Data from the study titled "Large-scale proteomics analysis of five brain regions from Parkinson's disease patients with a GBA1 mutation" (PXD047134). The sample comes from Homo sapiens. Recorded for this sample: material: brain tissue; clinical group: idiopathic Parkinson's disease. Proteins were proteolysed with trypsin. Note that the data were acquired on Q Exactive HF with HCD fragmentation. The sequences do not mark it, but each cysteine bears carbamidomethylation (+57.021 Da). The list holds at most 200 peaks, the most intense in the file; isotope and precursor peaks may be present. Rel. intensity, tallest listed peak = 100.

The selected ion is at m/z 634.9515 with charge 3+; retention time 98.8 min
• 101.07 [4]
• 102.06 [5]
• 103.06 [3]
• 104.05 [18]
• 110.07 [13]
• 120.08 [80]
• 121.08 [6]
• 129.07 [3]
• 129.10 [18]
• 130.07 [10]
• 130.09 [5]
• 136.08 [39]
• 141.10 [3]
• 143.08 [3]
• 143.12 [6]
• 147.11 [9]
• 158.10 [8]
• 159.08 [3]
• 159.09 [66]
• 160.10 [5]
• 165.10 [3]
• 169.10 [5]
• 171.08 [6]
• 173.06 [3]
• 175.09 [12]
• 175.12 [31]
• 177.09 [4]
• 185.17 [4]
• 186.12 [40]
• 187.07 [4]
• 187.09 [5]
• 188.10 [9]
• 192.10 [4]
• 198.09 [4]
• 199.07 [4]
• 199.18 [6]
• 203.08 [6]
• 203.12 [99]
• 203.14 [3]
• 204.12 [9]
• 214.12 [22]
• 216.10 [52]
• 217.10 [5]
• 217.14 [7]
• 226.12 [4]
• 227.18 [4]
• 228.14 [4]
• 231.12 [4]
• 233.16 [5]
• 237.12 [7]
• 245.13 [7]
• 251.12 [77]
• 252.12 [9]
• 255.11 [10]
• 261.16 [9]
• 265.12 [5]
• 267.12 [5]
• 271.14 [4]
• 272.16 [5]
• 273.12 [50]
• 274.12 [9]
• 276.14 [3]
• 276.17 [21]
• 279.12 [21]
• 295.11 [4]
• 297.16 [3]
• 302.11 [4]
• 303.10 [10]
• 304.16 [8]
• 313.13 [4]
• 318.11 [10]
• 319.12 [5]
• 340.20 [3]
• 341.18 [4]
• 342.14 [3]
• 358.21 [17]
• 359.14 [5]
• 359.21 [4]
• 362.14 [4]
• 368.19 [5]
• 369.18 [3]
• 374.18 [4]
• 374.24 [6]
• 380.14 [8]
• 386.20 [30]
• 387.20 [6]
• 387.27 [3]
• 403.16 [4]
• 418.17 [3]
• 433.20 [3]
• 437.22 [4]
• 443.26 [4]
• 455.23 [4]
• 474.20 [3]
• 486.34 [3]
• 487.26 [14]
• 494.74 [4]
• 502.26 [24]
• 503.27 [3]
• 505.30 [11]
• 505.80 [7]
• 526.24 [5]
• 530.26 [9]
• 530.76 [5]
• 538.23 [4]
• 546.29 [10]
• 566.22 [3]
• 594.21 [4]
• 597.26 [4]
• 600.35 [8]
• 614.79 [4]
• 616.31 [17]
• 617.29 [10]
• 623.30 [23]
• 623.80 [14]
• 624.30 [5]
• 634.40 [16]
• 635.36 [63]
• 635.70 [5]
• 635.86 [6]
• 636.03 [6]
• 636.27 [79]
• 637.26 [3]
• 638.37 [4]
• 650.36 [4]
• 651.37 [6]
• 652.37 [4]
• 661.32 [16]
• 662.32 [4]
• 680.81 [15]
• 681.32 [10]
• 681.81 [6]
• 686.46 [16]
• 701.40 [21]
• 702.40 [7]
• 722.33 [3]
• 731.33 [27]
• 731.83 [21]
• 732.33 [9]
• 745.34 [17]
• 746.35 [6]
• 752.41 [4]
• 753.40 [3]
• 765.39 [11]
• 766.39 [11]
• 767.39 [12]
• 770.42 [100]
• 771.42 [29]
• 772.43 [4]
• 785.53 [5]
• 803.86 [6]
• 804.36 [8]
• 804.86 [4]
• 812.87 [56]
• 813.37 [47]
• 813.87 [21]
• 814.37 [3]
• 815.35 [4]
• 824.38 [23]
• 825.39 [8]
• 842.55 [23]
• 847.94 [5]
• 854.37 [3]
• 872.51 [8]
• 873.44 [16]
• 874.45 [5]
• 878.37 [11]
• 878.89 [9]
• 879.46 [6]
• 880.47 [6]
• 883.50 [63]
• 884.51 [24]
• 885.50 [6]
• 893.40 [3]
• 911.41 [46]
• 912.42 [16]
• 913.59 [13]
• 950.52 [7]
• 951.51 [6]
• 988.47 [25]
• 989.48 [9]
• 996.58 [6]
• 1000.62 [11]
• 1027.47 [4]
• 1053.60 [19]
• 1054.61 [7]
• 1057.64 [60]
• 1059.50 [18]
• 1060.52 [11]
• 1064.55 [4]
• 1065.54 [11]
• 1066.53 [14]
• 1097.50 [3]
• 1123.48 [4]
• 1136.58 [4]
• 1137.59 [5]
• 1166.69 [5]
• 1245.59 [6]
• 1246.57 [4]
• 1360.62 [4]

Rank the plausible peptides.
FMYTDWADKENPETR (almost certain)

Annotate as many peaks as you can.
Imm-F	120.08
a(2)	251.12
Imm-W	159.09
y(13)^2	812.87
y(13)^2 13C	813.37
Imm-Y	136.08
y(1)	175.12
y(12)^2	731.33
y(8)	988.47
y(4)	502.26
y(10)^2	623.30
y(13)^2 13C2	813.87
y(12)^2 13C	731.83
y(2)	276.17
b(2)	279.12
y(9)	1059.50
Imm-M	104.05
y(6)	745.34
y(5)	616.31
y(7)	873.44
y(11)^2	680.81
y(10)^2 13C	623.80
y(11)^2 13C	681.32
a(2) 13C	252.12
y(8) 13C	989.48
y(9)^2	530.26
y(12)^2 13C2	732.33
y(13)-NH3^2	804.36
internal YTD	380.14
y(1)-NH3	158.10
y(13)-H2O^2	803.86
Imm-F 13C	121.08
y(11)^2 13C2	681.81
y(6) 13C	746.35
y(10)	1245.59
y(7) 13C	874.45
y(9)^2 13C	530.76
Imm-W 13C	160.10
y(10)^2 13C2	624.30
Imm-E	102.06
y(11)	1360.62
y(13)-NH3^2 13C	804.86
y(7)^2	437.22
y(10)-NH3^2	614.79
y(8)^2	494.74
internal TDW	403.16
internal YTD-H2O	362.14
y(12)-H2O^2	722.33
y(4) 13C	503.27
internal YTDW	566.22
y(13)^2 13C3	814.37
internal TDWA	474.20
Apparently also in the isolation window: NVGSAGVTVVIVR (2+, m/z 635.88): b(2) 214.12, b(3) 271.14, y(4) 486.34, y(6) 686.46, y(7) 785.53, y(8) 842.55, y(9) 913.59, y(11) 1057.64